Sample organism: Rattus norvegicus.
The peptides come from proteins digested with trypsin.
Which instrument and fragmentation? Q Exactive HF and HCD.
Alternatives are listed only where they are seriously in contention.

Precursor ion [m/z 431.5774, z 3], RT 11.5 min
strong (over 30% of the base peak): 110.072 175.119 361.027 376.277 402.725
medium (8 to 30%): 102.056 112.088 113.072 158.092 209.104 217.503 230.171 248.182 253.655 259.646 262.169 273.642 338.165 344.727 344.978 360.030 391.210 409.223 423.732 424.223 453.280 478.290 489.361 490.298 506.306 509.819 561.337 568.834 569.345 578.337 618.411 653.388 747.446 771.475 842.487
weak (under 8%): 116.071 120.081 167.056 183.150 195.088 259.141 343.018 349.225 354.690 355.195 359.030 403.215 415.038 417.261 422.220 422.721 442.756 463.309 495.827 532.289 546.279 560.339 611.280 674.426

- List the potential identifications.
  {"HGLTHEELK[TMT6plex]": "secure"}

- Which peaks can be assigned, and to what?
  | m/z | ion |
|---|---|
| 102.06 | immonium E |
| 110.07 | immonium H |
| 195.09 | b2 |
| 230.17 | whole tag |
| 273.64 | b5²⁺ |
| 338.17 | b6²⁺ |
| 376.28 | y1 |
| 391.21 | b4-H2O |
| 409.22 | b4 |
| 442.76 | y5²⁺ |
| 489.36 | y2 |
| 546.28 | b5 |
| 578.34 | y8²⁺ |
| 747.45 | y4 |

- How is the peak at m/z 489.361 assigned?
  The peak at m/z 489.361 comes from y2, that is, the last 2 residues (LK), charge 1+.

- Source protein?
  Thyroid hormone receptor-associated protein 3 (Thrap3, Q5M7V8), residues 686 to 694 (not unique: other genes encoding it, 1).

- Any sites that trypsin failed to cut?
  None.